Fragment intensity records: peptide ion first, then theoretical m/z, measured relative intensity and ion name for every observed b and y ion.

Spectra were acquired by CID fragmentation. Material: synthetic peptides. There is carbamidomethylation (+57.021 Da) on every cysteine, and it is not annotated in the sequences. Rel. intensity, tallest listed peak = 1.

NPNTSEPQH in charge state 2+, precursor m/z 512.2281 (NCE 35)
156.077 / 0.03 = y1
212.103 / 0.10 = b2
326.146 / 0.02 = b3
381.188 / 0.59 = y3
406.680 / 0.09 = y7++
427.194 / 0.15 = b4
455.207 / 1.00 = y8++
597.263 / 0.37 = y5
643.268 / 0.21 = b6
698.310 / 0.27 = y6
812.353 / 0.15 = y7
868.380 / 0.10 = b8

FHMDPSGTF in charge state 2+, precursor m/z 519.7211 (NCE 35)
166.086 / 0.32 = y1
267.134 / 0.13 = y2
285.135 / 0.06 = b2
324.155 / 0.06 = y3
416.175 / 0.10 = b3
437.182 / 0.87 = b8++
446.187 / 0.06 = y8++
508.240 / 0.29 = y5
531.202 / 0.29 = b4
623.267 / 0.10 = y6
715.287 / 0.16 = b6
754.308 / 0.03 = y7
772.308 / 0.19 = b7
873.356 / 1.00 = b8
891.367 / 0.03 = y8

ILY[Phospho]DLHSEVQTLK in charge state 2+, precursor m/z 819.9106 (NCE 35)
260.197 / 0.03 = y2
359.211 / 0.03 = y6++
361.245 / 0.10 = y3
418.191 / 0.03 = b6++
470.205 / 0.14 = b3
471.256 / 0.11 = y8++
489.303 / 0.11 = y4
526.228 / 0.02 = b8++
527.798 / 0.04 = y9++
575.763 / 0.05 = b9++
585.232 / 0.29 = b4
588.372 / 0.19 = y5
639.792 / 0.07 = b10++
690.316 / 0.09 = b11++
698.316 / 0.16 = b5
706.826 / 0.74 = y11++
717.414 / 0.18 = y6
746.858 / 0.06 = b12++
763.369 / 0.32 = y12++
804.446 / 1.00 = y7
835.375 / 0.30 = b6
922.407 / 0.10 = b7
941.505 / 0.53 = y8
1051.450 / 0.22 = b8
1054.589 / 0.20 = y9
1150.518 / 0.24 = b9
1169.616 / 0.18 = y10
1278.577 / 0.25 = b10
1379.624 / 0.04 = b11
1412.646 / 0.09 = y11
1492.708 / 0.09 = b12

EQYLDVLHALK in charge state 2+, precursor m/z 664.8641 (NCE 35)
258.108 / 0.12 = b2
260.197 / 0.07 = y2
331.234 / 0.20 = y3
340.726 / 0.01 = y6++
398.240 / 0.01 = y7++
421.172 / 0.11 = b3
454.782 / 0.07 = y8++
468.293 / 0.45 = y4
499.751 / 0.02 = b8++
534.256 / 0.07 = b4
535.269 / 0.03 = b9++
536.313 / 0.41 = y9++
581.377 / 0.49 = y5
591.811 / 0.14 = b10++
600.343 / 0.09 = y10++
649.283 / 0.12 = b5
680.445 / 0.46 = y6
748.351 / 0.08 = b6
795.472 / 1.00 = y7
861.435 / 0.09 = b7
908.556 / 0.58 = y8
998.494 / 0.11 = b8
1069.531 / 0.08 = b9
1071.620 / 0.76 = y9
1182.615 / 0.18 = b10

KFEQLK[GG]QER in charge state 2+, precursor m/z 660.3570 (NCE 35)
276.171 / 0.15 = b2
304.162 / 0.14 = y2
323.682 / 0.02 = b5++
394.225 / 0.03 = y5++
405.213 / 0.28 = b3
432.220 / 0.49 = y3
458.254 / 0.04 = y6++
522.775 / 0.04 = y7++
533.272 / 0.04 = b4
573.301 / 0.04 = b8++
596.309 / 0.86 = y8++
646.356 / 0.12 = b5
674.358 / 0.89 = y4
787.442 / 0.62 = y5
888.494 / 0.24 = b6
915.501 / 0.92 = y6
1016.552 / 0.08 = b7
1044.543 / 1.00 = y7
1145.595 / 0.23 = b8
1191.612 / 0.86 = y8

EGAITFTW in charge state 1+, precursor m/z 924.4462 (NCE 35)
306.145 / 0.20 = y2
371.193 / 0.06 = b4
453.213 / 0.16 = y3
472.240 / 0.29 = b5
554.261 / 0.37 = y4
619.309 / 0.88 = b6
667.345 / 0.14 = y5
720.356 / 1.00 = b7
738.382 / 0.08 = y6

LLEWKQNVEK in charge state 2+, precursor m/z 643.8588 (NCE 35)
227.175 / 0.41 = b2
276.155 / 0.08 = y2
309.166 / 0.05 = y5++
335.700 / 0.03 = b5++
356.218 / 0.19 = b3
373.214 / 0.11 = y6++
375.224 / 0.08 = y3
399.729 / 0.03 = b6++
456.751 / 0.28 = b7++
466.253 / 0.36 = y7++
489.267 / 0.12 = y4
506.285 / 0.05 = b8++
530.775 / 0.56 = y8++
542.297 / 0.31 = b4
570.806 / 0.23 = b9++
587.317 / 0.55 = y9++
617.325 / 0.72 = y5
670.392 / 0.09 = b5
745.420 / 0.56 = y6
912.494 / 0.09 = b7
931.500 / 1.00 = y7
1011.562 / 0.34 = b8
1060.542 / 0.56 = y8
1140.605 / 0.45 = b9

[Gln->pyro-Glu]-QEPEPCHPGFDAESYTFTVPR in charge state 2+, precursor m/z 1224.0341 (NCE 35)
467.177 / 0.01 = b4
472.288 / 0.01 = y4
581.735 / 0.01 = b10++
619.356 / 0.02 = y5
720.404 / 0.04 = y6
793.878 / 0.02 = y14++
861.320 / 0.20 = b7
862.407 / 0.11 = y15++
883.467 / 0.03 = y7
970.499 / 0.12 = y8
990.949 / 0.46 = y17++
1015.394 / 0.02 = b9
1099.542 / 0.04 = y9
1103.997 / 0.24 = y19++
1162.462 / 0.04 = b10
1170.579 / 0.31 = y10
1277.489 / 0.16 = b11
1285.606 / 0.08 = y11
1348.526 / 0.02 = b12
1432.674 / 0.05 = y12
1477.569 / 0.06 = b13
1489.696 / 0.09 = y13
1564.601 / 0.01 = b14
1586.749 / 1.00 = y14
1723.807 / 0.04 = y15
1727.664 / 0.02 = b15